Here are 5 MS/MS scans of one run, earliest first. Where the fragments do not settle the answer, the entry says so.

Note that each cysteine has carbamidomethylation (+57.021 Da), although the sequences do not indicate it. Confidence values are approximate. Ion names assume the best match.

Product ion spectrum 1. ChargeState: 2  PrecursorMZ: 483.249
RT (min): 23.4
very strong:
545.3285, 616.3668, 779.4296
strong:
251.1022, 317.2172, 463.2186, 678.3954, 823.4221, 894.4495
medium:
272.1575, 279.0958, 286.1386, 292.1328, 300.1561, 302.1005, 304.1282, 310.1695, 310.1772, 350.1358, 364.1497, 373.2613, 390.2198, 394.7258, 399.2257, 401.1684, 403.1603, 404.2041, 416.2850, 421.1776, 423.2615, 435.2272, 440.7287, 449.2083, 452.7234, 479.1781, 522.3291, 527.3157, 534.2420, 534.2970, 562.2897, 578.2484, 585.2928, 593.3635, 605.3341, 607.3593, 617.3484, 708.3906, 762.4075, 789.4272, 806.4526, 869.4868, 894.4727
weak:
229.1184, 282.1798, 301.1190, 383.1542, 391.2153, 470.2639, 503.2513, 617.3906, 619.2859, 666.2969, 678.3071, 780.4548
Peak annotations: y3 +VAK 317.2172, y4 +V 416.2850, y5 +E 545.3285, y6 +A 616.3668, y7 +Y 779.4296, y7^2 390.2198, y8 +D 894.4495, b3 +ADY 350.1358, b4 +A 421.1776, y5-H2O 527.3157, y7-NH3 762.4075, b4-H2O 403.1603, EV internal 229.1184, DY-CO internal 251.1022, DY internal 279.0958, AEV internal 300.1561, YAE internal 364.1497, AEVV internal 399.2257, YAEV internal 463.2186, DYAE internal 479.1781
Assignment: ADYAEVVAK - firm
Chemical formula: C43H68N10O15 | Theoretical neutral mass: 964.4866 Da | Bonds covered: 6 of 8 | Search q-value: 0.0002 | Protein: Anthranilate synthase component 1 (trpE, A0A0H3C9J6)

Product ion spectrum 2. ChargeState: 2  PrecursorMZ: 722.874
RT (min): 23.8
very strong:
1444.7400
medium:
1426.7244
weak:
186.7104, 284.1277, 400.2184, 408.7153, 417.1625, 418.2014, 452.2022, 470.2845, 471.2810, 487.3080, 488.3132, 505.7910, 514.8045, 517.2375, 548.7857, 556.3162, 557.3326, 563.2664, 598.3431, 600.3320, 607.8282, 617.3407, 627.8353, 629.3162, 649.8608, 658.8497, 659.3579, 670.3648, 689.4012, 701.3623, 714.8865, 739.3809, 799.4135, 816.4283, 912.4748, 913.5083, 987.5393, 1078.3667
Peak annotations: y4 487.3080, y7 +EAE 816.4283, y7^2 408.7153, y9^2 +VI 514.8045, y11^2 +AD 607.8282, b4 417.1625, b6 +VI 629.3162, y4-NH3 470.2845, y5-H2O 598.3431, y6-NH3 670.3648, y7-NH3 799.4135, y8-NH3 912.4748, y9-H2O^2 505.7910, b3-H2O 284.1277, precursor 1444.7400
Assignment: ETADVIEAEGVRR - good
Chemical formula: C59H101N19O23 | Theoretical neutral mass: 1443.7318 Da | Bonds covered: 4 of 12 | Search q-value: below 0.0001 | Protein: tRNA modification GTPase MnmE (mnmE, B8GW34)

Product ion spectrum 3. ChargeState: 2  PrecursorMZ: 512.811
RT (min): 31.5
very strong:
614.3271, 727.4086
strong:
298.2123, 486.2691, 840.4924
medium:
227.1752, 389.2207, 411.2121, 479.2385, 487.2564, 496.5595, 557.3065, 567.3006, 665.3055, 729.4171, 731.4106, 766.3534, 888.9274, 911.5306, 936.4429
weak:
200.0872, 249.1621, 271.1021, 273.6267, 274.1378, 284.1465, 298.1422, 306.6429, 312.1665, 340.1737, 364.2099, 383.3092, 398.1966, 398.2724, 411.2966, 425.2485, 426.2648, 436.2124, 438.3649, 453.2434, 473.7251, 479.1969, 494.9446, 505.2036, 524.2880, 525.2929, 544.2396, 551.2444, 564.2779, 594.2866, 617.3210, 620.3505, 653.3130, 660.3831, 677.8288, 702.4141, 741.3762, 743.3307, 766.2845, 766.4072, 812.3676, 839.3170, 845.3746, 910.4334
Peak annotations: y4 389.2207, y5 +P 486.2691, y6 +A 557.3065, y7 +G 614.3271, y8 +I 727.4086, y8^2 364.2099, y9 +L 840.4924, y10 +A 911.5306, b3 +IAL 298.2123, b4 +I 411.2966, LI internal 227.1752
Assignment: IALIGAPNAGK - firm
Chemical formula: C46H81N13O13 | Theoretical neutral mass: 1023.6077 Da | Bonds covered: 7 of 10 | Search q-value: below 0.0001 | Protein: tRNA modification GTPase MnmE (mnmE, B8GW34)

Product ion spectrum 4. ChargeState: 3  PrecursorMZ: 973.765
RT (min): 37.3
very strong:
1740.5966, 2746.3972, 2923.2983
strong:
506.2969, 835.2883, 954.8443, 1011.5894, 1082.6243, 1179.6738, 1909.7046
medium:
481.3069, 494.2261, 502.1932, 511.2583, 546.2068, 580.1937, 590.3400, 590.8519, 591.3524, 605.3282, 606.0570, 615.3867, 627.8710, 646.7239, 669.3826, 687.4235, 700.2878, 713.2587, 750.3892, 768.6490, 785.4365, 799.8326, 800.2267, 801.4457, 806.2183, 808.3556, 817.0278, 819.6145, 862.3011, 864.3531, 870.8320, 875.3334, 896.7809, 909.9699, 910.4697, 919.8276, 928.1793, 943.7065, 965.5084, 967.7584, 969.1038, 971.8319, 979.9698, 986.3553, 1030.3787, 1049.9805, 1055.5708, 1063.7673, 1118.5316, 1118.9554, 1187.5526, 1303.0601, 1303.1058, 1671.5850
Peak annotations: y6 615.3867, y8 +DA 801.4457, y10 +PL 1011.5894, y10^2 506.2969, y11 +A 1082.6243, y12 +P 1179.6738, y12^2 590.3400, b9 1030.3787, b11^2 +MM 646.7239, b14^2 +MMD 835.2883, b15 +A 1740.5966, b17^2 +PA 954.8443, y7-NH3 669.3826, precursor-H2O^3 967.7584
Assignment: ADMDDHAHHMMMMDAPAPLDANAIVAK - good
Chemical formula: C121H191N35O39S5 | Theoretical neutral mass: 2918.2642 Da | Bonds covered: 8 of 26 | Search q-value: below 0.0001 | Protein: PiuB-related membrane protein (CCNA_03616, A0A0H3CDU1)

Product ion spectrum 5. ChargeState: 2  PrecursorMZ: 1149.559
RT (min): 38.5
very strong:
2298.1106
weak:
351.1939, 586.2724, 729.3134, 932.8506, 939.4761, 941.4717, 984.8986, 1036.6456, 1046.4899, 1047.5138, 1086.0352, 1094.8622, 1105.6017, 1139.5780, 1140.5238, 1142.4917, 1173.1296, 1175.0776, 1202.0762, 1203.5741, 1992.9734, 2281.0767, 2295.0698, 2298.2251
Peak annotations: y18^2 939.4761, y19 +D 1992.9734, precursor 2298.1106
Assignment: SFADPSLDRYPGADVGIGEFGK - tentative

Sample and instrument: Taxonomy: Caulobacter vibrioides NA1000. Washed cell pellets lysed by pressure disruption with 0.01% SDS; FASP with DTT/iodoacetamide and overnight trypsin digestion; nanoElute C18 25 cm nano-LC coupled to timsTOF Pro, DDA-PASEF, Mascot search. The sample: strain: NA1000; material: whole cells. The proteins were cleaved with trypsin. Instrument | timsTOF Pro.